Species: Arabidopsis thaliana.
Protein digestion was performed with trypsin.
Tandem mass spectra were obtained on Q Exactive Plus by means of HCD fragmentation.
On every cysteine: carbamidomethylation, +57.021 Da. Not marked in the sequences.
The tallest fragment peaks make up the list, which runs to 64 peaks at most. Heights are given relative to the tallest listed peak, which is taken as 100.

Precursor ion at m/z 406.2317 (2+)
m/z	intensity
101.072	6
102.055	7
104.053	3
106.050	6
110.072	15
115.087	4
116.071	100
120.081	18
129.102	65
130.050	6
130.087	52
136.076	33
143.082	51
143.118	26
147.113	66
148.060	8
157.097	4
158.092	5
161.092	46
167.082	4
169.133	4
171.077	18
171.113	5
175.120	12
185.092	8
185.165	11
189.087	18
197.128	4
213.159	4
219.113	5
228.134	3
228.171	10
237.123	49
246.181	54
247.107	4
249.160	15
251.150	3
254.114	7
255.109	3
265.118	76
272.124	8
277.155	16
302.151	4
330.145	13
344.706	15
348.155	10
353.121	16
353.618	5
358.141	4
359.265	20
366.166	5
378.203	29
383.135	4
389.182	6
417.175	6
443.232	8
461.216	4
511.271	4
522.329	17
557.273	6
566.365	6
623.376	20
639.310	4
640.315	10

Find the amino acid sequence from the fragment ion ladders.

The precursor at m/z 406.2317, charge 2+, has a neutral mass of 810.449 Da.

From a start of water plus a proton (19.018), the y ions read from the C-terminal end:
y1 147.113: +128.095 = K
y2 246.181: +99.068 = V
y3 359.265: +113.084 = L/I
y4 522.329: +163.064 = Y
y5 623.376: +101.047 = T
MH+ - last y ion: 188.08 = possibly G + M, or S + T

Putting the steps together: [gap 188.08]TYLVK. This is not a full sequence. I and L are not distinguished.

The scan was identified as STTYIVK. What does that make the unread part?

188.08: ST, 188.080 by calculation
Its calculated mass is 810.449 Da, and the precursor gives 810.449.

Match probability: 0.99
Interpreted peaks: y1-H2O 129.102; y1-NH3 130.087; imm Y 136.076; y1 147.113; a2 161.092; b2-H2O 171.077; b2 189.087; y2-H2O 228.171; y2 246.181; b3-H2O 272.124; int TTY-H2O 348.155; y3 359.265; int TTY 366.166; int TYI 378.203; y4 522.329; y5 623.376